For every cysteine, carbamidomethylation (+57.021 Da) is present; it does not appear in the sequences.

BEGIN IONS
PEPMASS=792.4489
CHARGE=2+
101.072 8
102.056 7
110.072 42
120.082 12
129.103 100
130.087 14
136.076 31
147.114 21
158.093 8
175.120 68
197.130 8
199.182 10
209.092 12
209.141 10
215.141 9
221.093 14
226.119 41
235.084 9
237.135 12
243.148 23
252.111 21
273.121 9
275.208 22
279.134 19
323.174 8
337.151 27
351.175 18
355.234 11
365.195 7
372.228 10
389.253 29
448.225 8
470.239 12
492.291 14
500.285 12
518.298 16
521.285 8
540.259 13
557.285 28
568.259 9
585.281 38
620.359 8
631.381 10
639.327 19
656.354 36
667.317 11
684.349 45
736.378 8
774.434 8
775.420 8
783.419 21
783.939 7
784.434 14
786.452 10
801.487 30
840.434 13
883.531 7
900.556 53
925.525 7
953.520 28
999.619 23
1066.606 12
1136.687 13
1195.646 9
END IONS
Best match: YGLNHVVGLIENKK (0.99)
PTMs: none | Molecular formula: C72H118N20O20 | Theoretical neutral mass: 1582.8831 Da | Cleavages seen: 11 of 13
Assigned peaks:
- 147.114: y1+
- 275.208: y2+
- 389.253: y3+
- 518.298: y4+
- 631.381: y5+
- 801.487: y7+
- 900.556: y8+
- 999.619: y9+
- 1136.687: y10+
- 221.093: b2+
- 448.225: b4+
- 585.281: b5+
- 684.349: b6+
- 783.419: b7+
- 840.434: b8+
- 953.520: b9+
- 1066.606: b10+
- 1195.646: b11+
- 129.103: y1-H2O+
- 130.087: y1-NH3+
- 372.228: y3-NH3+
- 500.285: y4-H2O+
- 883.531: y8-NH3+
- 568.259: b5-NH3+
- 667.317: b6-NH3+
- 557.285: a5+
- 656.354: a6+
- 925.525: a9+
- 783.939: precursor-NH3++
- 209.141: int HV-CO
- 237.135: int HV
- 243.148: int NK
- 252.111: int NH
- 365.195: int LNH
- 102.056: E immonium
- 110.072: H immonium
- 136.076: Y immonium

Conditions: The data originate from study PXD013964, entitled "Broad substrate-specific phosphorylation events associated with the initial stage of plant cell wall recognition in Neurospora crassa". The sample is from Neurospora crassa. Sample details: strain: FGSC 2489; genotype: wild type; medium: Vogel's salts, pre-grown on 2% sucrose; treatment: cellobiose; dose: 0.5%; time: 2 minute. The sample was digested using trypsin. Instrument: Q Exactive.